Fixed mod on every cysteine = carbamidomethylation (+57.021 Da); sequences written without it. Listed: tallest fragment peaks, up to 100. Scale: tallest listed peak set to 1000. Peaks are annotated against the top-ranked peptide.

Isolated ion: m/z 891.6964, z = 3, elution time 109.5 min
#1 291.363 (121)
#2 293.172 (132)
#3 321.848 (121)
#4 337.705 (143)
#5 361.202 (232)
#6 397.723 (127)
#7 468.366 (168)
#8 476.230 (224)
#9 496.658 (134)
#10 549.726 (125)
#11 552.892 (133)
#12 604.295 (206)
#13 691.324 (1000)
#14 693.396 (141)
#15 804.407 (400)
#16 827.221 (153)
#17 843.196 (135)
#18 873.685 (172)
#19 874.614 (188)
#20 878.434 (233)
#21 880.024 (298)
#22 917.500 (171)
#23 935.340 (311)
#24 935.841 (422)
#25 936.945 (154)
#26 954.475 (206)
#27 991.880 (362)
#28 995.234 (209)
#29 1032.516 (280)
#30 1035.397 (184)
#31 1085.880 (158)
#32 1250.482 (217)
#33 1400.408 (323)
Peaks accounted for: 361.202 y2 | 476.230 y3 | 604.295 y4 | 691.324 y5 | 804.407 y6 | 917.500 y7 | 1032.516 y8 | 1400.408 b12
Best hit: EEENADS[Phospho]DDEGELQDLLSQDWR
How sure: fairly confident, 90%
Next best: none
Mods: phosphorylation on S7; Precursor mass error: +10.3 ppm; Matched intensity: 37%; Backbone bonds with an ion: 8 of 21; From protein: Zinc finger protein 830 (ZNF830, Q96NB3); Neutral mass: 2672.067 Da

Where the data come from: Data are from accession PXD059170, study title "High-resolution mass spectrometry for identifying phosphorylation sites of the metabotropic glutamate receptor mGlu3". Material from Homo sapiens was analysed. Experimental condition: strain: HEK293F; material: purified mGlu3-beta-arrestin1-scFv30 protein complex; genotype: co-expression of FLAG-mGlu3, beta-arrestin1-scFv30 and GRK2; medium: SMM293-TII expression medium; time: 48 h post-transfection; extract: Fe-NTA phosphopeptide enrichment of tryptic digest. The peptides come from proteins digested with trypsin. MS2 spectra: CID, acquired on Orbitrap Fusion.